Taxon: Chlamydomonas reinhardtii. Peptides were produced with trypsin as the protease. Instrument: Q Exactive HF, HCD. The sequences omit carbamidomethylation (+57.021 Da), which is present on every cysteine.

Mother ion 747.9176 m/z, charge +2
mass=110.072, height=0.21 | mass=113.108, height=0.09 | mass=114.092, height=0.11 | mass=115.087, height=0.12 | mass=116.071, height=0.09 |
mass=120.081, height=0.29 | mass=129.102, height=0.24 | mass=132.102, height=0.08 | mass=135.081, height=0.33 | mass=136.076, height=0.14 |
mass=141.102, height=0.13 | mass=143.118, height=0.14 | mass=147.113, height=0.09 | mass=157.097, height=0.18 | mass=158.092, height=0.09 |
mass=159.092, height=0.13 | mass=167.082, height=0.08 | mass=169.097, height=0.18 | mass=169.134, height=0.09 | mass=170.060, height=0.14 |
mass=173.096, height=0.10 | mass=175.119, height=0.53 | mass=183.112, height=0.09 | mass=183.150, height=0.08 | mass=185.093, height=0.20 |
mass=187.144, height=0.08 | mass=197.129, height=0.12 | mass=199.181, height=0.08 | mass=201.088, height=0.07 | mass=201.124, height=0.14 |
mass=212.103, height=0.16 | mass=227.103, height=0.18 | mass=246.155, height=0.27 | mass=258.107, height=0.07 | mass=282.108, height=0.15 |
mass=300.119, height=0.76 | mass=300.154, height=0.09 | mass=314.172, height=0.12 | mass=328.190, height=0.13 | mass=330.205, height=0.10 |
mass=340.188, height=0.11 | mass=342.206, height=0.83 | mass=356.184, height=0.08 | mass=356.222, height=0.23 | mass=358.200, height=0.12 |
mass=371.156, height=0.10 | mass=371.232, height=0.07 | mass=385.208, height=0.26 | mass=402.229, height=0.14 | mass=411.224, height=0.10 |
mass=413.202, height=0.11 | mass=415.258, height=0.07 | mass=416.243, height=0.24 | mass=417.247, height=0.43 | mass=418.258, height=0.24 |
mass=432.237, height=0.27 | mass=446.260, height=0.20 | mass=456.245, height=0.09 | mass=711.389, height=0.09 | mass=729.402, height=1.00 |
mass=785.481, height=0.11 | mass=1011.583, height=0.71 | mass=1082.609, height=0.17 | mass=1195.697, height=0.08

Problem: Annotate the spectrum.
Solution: a_2 (157.097), y_1-NH3 (158.092), b_2-H2O (167.082), y_1 (175.119), b_2 (185.093), y_2 (246.155), b_3-H2O (282.108), b_3 (300.119), int. DIA (300.154), int. ELA (314.172), int. PEL (340.188), a_4 (385.208), int. IAPE (411.224), b_4 (413.202), y_7 (785.481), y_9 (1011.583), y_10 (1082.609), y_11 (1195.697)

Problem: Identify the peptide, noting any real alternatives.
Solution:
  PSDIAPELAELIAR: 0.99

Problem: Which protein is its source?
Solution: WW domain-containing protein (CHLRE_06g278234v5, A0A2K3DP80), residues 115 to 128.

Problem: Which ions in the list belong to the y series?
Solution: y1, y2, y7, y9, y10 and y11.

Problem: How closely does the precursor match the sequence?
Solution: Using the theoretical m/z of 747.9118, one obtains an error of +7.8 ppm.